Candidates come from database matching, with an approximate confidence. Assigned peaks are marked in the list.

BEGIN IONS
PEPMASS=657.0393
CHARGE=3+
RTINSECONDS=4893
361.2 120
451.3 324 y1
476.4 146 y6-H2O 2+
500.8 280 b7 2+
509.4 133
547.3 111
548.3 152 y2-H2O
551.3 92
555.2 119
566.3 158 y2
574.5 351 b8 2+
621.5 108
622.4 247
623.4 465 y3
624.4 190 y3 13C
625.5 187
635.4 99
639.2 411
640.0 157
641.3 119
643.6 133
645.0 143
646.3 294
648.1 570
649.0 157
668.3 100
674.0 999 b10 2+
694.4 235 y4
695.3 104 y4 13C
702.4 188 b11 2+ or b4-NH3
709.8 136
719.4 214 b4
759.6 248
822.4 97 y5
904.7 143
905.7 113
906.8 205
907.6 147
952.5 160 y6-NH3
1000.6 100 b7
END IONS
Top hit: [TMTpro]-SQQAPLAFQAGDK[TMTpro]
Conf.: 99%
Lower-ranked matches: none in contention
Modified residues: a TMTpro tag on the N-terminus and a TMTpro tag on K13
Precursor error: +1.8 ppm
Explained intensity: 49%
Bond coverage: 7 of 12
Measured neutral mass: 1968.096 Da
Residues the ladder does not order: S1-A4, P5-A7

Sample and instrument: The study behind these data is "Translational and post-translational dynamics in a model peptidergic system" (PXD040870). The sample was taken from Rattus norvegicus. Protease for the digest: trypsin. The spectra come from Orbitrap Fusion Lumos, and fragmentation was by CID. The fragment scans are low resolution (about ±0.5 m/z).